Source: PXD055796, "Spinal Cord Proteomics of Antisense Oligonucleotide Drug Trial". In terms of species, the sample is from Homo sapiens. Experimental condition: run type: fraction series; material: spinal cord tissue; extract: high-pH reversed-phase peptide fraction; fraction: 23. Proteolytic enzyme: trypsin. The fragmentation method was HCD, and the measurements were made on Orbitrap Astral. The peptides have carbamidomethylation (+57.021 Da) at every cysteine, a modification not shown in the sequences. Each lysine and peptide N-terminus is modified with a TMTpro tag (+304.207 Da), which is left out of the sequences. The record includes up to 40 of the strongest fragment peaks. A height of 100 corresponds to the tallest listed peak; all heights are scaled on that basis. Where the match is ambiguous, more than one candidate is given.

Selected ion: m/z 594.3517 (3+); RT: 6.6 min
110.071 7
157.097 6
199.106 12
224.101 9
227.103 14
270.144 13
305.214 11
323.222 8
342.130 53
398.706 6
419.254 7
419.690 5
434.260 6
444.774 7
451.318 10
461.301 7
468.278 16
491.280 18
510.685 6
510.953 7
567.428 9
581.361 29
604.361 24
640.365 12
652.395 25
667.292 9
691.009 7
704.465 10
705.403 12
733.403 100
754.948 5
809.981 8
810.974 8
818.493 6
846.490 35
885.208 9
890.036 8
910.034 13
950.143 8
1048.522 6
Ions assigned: 451.318 is y1 +K, 704.465 is y4 +GT[Dehydrated]L, 444.774 is y6++ +PS, 468.278 is b1 +Y, 581.361 is b2 +L, 652.395 is b3 +A, 305.214 is whole tag
Top hit: YLAPSGPSGT[Dehydrated]LK
Match confidence: 70%
Alternatives: YLAPSGPS[Dehydrated]GTLK, probability 10%; other, probability 20%
Species: Homo sapiens